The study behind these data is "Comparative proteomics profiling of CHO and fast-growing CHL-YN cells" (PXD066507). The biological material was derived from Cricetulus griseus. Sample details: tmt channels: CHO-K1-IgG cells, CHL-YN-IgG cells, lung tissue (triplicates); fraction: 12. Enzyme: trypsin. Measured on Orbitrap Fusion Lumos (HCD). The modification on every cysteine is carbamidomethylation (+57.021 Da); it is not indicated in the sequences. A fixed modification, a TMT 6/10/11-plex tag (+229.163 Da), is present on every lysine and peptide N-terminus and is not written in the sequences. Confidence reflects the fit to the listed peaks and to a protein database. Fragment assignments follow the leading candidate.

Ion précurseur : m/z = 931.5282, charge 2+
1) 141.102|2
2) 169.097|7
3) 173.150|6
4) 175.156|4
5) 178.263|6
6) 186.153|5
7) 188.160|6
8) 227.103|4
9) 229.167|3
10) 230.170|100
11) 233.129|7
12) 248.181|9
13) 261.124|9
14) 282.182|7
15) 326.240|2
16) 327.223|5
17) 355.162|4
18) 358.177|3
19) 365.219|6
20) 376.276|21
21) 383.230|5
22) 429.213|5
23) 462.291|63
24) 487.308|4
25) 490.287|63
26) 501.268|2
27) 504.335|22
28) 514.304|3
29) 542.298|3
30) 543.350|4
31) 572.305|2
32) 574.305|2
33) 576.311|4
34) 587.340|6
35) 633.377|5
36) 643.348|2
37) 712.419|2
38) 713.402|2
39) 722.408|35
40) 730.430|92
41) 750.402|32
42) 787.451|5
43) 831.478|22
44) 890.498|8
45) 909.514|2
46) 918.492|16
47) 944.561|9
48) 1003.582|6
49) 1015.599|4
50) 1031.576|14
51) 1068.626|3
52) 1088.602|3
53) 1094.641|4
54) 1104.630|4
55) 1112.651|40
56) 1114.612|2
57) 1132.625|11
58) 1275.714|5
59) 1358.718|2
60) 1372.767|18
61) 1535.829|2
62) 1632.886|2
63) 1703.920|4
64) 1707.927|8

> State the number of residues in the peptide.
12 residues in total.

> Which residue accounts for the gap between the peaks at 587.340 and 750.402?
The difference is 163.062, which corresponds to tyrosine (Y), residue mass 163.063.

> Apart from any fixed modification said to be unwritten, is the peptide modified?
No, nothing to report.

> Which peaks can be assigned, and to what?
{"376.276": "y1 +K", "504.335": "y2 +Q", "633.377": "y3 +E", "730.430": "y4 +P", "831.478": "y5 +T", "944.561": "y6 +L", "1015.599": "y7 +A", "1112.651": "y8 +P", "1275.714": "y9 +Y", "1372.767": "y10 +P", "1535.829": "y11 +Y", "327.223": "b1 +P", "490.287": "b2 +Y", "587.340": "b3 +P", "750.402": "b4 +Y", "918.492": "b6 +PA", "1031.576": "b7 +L", "1132.625": "b8 +T", "1358.718": "b10 +PE", "487.308": "y2-NH3", "712.419": "y4-H2O", "713.402": "y4-NH3", "1094.641": "y8-H2O", "1114.612": "b8-H2O", "462.291": "a2", "722.408": "a4", "890.498": "a6", "1003.582": "a7", "1104.630": "a8", "141.102": "internal PA-CO", "169.097": "internal PA", "227.103": "internal PE", "233.129": "internal YP-CO", "261.124": "internal YP", "282.182": "internal PAL", "355.162": "internal PEQ", "358.177": "internal PYP", "383.230": "internal PALT", "429.213": "internal PYPA", "542.298": "internal PYPAL", "643.348": "internal PYPALT", "230.170": "whole tag"}

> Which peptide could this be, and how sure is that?
PYPYPALTPEQK
Chance of being right: 99%